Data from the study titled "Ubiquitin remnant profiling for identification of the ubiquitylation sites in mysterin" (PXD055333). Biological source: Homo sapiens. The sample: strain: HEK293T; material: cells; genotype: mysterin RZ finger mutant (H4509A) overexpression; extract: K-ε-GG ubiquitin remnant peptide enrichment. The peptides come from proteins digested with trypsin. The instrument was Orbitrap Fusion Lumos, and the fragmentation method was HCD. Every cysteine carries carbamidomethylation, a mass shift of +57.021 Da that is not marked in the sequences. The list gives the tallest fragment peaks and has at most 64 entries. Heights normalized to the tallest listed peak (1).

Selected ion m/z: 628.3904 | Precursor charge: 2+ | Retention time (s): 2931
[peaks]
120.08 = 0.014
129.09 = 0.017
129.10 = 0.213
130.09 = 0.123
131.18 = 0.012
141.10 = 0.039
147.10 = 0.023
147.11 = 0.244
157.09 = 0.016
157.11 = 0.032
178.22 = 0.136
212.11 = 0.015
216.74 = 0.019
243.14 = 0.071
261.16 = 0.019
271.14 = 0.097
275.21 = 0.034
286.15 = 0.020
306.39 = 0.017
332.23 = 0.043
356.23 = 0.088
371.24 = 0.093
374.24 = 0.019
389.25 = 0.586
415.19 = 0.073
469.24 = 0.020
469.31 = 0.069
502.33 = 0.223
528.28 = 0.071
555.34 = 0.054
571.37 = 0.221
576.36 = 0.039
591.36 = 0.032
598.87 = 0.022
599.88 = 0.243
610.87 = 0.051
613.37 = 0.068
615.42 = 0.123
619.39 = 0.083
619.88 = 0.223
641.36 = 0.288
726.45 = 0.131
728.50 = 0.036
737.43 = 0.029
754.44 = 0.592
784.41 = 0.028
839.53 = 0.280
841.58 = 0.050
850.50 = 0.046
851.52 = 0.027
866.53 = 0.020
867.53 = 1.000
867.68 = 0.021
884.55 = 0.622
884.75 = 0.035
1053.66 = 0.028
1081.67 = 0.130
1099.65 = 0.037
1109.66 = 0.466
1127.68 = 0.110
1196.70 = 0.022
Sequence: REELLLLK[GG]K
How sure: 0.99
Modified residues: a diglycine remnant of ubiquitin on K8
Theoretical neutral mass: 1254.7660 Da
Bonds covered: 7 of 8
Organism: Homo sapiens
Residues the ladder does not order: R1-E2
Labelled peaks: 129.10 -> y1-H2O; 130.09 -> y1-NH3; 147.11 -> y1; 286.15 -> b2; 356.23 -> int. LK[GG]; 371.24 -> y2-H2O; 389.25 -> y2; 415.19 -> b3; 469.31 -> int. LLK[GG]; 502.33 -> y3; 528.28 -> b4; 555.34 -> b8++; 613.37 -> a5; 615.42 -> y4; 619.39 -> prec-H2O++; 619.88 -> prec-NH3++; 641.36 -> b5; 726.45 -> a6; 728.50 -> y5; 754.44 -> b6; 839.53 -> a7; 841.58 -> y6; 850.50 -> b7-NH3; 867.53 -> b7; 1081.67 -> a8; 1109.66 -> b8